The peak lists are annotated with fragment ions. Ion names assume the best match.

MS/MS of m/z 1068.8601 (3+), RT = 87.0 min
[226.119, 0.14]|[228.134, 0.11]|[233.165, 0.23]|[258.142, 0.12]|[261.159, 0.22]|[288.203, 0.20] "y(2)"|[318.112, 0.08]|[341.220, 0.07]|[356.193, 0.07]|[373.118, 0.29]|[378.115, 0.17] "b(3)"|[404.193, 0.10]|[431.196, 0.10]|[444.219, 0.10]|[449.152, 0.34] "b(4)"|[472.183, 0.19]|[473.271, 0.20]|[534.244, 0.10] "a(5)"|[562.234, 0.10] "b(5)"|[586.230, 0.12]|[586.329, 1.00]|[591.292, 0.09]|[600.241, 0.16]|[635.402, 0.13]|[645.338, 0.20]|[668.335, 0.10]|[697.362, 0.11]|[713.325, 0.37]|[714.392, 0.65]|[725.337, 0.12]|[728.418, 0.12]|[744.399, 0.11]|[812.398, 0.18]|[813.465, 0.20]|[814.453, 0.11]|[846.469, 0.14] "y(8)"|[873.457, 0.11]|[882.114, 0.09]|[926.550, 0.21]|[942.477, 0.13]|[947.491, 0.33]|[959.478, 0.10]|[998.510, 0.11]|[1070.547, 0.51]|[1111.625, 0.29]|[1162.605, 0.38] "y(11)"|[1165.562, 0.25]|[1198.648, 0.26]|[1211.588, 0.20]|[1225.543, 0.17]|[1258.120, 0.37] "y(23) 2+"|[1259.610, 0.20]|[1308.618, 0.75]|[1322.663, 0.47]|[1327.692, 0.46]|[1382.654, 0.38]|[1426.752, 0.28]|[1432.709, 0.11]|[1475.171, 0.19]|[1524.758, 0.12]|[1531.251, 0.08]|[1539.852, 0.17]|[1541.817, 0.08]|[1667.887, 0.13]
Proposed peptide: MMDAIKGTMTEIYNDLSKNTTGSTIAEIR
Assignment confidence: 0.90
PTMs: none | Monoisotopic mass: 3203.5512 Da | Precursor error: +2.3 ppm | Explained intensity: 13% | Cleavages seen: 7 of 28 | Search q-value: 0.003 | Organism: Mus musculus | Order not fixed by the main ion series: M1-D3, G7-K18, N19-T21, G22-E27, I28-R29

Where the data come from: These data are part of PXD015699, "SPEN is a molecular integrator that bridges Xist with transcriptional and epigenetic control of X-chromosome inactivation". The analysed material came from Mus musculus. Conditions of this sample: material: nuclear extract; extract: GFP-trap immunoprecipitate. Digestion enzyme: trypsin. Spectra were acquired by HCD fragmentation; the instrument was Q Exactive HF-X.